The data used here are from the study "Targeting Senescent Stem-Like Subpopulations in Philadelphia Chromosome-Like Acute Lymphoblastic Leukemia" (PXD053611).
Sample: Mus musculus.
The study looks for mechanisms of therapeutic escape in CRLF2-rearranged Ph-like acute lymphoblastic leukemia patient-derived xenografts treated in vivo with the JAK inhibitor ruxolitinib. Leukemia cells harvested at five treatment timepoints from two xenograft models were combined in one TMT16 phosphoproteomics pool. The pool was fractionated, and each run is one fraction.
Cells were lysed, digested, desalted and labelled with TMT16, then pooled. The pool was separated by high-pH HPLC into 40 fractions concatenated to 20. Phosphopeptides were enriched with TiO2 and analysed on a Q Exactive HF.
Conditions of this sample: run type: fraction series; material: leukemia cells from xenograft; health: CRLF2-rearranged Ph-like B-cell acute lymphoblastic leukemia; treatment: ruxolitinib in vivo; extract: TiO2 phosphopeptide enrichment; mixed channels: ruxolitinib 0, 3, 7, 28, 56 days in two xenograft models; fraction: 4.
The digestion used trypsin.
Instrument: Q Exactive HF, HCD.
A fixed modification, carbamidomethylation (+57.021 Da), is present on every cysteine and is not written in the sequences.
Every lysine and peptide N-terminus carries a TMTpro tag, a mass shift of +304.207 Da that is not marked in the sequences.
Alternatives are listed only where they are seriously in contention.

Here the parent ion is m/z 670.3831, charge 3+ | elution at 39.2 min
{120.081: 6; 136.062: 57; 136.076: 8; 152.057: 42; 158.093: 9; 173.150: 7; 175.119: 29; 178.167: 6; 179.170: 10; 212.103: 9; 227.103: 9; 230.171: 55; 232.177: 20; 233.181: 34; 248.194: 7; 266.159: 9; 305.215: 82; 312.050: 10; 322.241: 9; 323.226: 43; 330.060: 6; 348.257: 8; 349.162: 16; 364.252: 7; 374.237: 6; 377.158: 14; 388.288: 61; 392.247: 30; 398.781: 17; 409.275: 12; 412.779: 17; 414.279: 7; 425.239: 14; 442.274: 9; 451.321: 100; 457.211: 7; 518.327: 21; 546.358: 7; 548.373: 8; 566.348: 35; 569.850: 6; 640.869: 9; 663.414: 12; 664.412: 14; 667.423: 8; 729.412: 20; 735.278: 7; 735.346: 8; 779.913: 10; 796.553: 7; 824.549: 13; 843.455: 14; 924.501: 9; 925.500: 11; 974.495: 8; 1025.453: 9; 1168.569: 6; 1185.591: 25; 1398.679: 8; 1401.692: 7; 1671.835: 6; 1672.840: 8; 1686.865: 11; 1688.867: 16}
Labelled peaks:
ion	m/z
y1	451.321
y2	566.348
y3	729.412
y4	843.455
y5	974.495
y7	1185.591
b1	392.247
b2	824.549
b2²⁺	412.779
b4²⁺	518.327
b6²⁺	640.869
b8²⁺	779.913
y7-NH3	1168.569
a1	364.252
a2	796.553
internal PNMNYD	735.278
immonium Y	136.076
intact tag	305.215
Rank 1: SKPNMNYDK
Chance of being right: 0.99
Other candidates: none
PTMs: only the fixed ones
Chemical formula: C70[13C]21H148N16[15N]6O25S
Share of listed intensity explained: 38%
Cleavages seen: 7 of 8
Neutral mass: 2008.127 Da